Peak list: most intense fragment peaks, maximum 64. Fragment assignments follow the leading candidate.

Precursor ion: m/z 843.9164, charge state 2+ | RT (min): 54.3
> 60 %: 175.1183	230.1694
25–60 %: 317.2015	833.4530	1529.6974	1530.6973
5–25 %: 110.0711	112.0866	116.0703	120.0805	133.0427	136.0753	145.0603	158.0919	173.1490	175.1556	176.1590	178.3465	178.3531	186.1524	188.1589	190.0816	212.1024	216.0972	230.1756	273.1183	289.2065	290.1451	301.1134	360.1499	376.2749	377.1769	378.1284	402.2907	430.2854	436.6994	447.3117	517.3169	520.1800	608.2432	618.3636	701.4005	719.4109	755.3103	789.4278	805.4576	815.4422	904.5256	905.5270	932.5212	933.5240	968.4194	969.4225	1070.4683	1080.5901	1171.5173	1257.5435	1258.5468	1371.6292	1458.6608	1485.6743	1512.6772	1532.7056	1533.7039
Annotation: 112.0866 -> imm. R-NH3; 120.0805 -> imm. F; 133.0427 -> imm. C(cam); 158.0919 -> y1-NH3; 175.1183 -> y1; 216.0972 -> int TN; 230.1694 -> tag ion; 273.1183 -> y2-NH3; 289.2065 -> a1; 290.1451 -> y2; 317.2015 -> b1; 360.1499 -> y3-NH3; 377.1769 -> y3; 402.2907 -> a2; 430.2854 -> b2; 517.3169 -> b3; 520.1800 -> y4-NH3; 608.2432 -> y5; 618.3636 -> b4; 701.4005 -> b5-H2O; 719.4109 -> b5; 755.3103 -> y6; 805.4576 -> a6; 815.4422 -> b6-H2O; 833.4530 -> b6; 904.5256 -> a7; 932.5212 -> b7; 933.5240 -> b7 13C; 968.4194 -> y8; 969.4225 -> y8 13C; 1257.5435 -> y11
Proposed sequence: (tmt)-SLSTTNVFAC(cam)SDR
Match probability: 0.99
Modified residues: a TMT 6/10/11-plex tag on the N-terminus and carbamidomethylation on C10; Monoisotopic mass: 1685.8246 Da; Precursor error: -3.7 ppm; Explained intensity: 61%; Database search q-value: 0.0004; Precursor neutral mass: 1685.818 Da; Residues whose order the peaks leave open: A9-C10

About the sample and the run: The study's record names Homo sapiens and Mus musculus. Conditions of this sample: material: patient-derived xenograft tumor; clinical group: ER-positive breast cancer; fraction: 04. Enzymatic digestion was performed using trypsin. Fragmentation by HCD; spectra measured on LTQ Orbitrap.